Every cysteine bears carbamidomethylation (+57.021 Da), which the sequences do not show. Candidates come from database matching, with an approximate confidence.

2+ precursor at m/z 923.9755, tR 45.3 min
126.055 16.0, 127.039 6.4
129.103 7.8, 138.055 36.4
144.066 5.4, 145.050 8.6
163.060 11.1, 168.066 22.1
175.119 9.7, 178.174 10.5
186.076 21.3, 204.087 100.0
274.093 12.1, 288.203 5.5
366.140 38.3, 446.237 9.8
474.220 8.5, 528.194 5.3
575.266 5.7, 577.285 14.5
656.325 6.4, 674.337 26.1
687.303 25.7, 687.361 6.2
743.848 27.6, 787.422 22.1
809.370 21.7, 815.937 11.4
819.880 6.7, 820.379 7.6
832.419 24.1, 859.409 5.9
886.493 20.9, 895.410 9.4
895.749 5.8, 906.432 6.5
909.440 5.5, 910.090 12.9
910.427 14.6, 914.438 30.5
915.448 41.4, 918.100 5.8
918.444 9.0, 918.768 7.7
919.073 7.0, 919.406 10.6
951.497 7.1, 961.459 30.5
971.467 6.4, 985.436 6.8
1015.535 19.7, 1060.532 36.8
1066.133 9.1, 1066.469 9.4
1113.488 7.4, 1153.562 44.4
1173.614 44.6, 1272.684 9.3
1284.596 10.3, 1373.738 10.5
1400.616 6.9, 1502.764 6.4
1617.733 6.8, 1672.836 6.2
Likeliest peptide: SEKETVIVEGQTEEIR
ID confidence: 99%
Mods: none
Molecular formula: C77H131N21O31
Calculated monoisotopic mass: 1845.9320 Da
Matched intensity: 31%
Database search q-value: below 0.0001
Protein match: Neurofilament heavy polypeptide (Nefh, P19246)
Residues: 448-463
Taxon: Mus musculus
Neutral mass: 1845.936 Da
Residues the ladder does not order: S1-E2, G10-E14
What each peak is: 175.119 (y1), 288.203 (y2), 832.419 (y7), 961.459 (y8), 1060.532 (y9), 1173.614 (y10), 1272.684 (y11), 1373.738 (y12), 687.361 (y12^2), 1502.764 (y13), 815.937 (y14^2), 474.220 (b4), 575.266 (b5), 674.337 (b6), 787.422 (b7), 886.493 (b8), 1015.535 (b9), 1672.836 (b15), 656.325 (b6-18)

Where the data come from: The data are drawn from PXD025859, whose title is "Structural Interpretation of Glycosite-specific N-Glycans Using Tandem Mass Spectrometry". Sample details: organism: Mus musculus; material: brain; treatment: untreated; extract: MAX glycopeptide enrichment. Protein digestion was performed with trypsin. The instrument was Orbitrap Fusion Lumos, and the fragmentation method was HCD.